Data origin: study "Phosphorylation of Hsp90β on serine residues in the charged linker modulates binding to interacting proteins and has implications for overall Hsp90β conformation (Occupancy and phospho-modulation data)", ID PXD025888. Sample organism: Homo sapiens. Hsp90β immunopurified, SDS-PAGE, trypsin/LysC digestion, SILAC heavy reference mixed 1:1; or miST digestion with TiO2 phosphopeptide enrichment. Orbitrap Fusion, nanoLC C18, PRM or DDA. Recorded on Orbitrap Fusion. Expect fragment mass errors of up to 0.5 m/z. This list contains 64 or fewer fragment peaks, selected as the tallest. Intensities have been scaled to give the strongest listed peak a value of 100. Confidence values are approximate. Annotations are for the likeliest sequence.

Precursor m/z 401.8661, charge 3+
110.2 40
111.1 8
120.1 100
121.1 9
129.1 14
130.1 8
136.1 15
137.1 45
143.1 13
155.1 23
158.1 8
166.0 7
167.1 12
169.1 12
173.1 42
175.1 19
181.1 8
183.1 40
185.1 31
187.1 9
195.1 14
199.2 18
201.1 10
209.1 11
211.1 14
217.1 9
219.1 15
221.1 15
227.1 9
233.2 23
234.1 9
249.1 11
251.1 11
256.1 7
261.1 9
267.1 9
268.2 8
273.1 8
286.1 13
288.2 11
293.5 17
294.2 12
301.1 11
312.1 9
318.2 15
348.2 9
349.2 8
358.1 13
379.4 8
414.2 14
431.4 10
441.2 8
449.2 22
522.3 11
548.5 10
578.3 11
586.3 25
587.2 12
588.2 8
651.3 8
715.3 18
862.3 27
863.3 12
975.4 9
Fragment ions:
immonium F	120.1
immonium H	110.2
y1	185.1
y6	862.3
y4	586.3
y3	449.2
y5	715.3
y4++	293.5
immonium Y	136.1
b2-H2O	211.1
y2	286.1
y1-H2O	167.1
y6 isotope	863.3
y4 isotope	587.2
a2	201.1
y7	975.4
First choice: MPLFEHYTR(+10) - 99%
Elemental formula: C49[13C]6H80N10[15N]4O14S
Monoisotopic mass: 1202.5782 Da
Error: -1.4 ppm
Protein match: Cytosol aminopeptidase (LAP3, P28838)
Position in protein: 432-440
Residues whose order the peaks leave open: M1-P2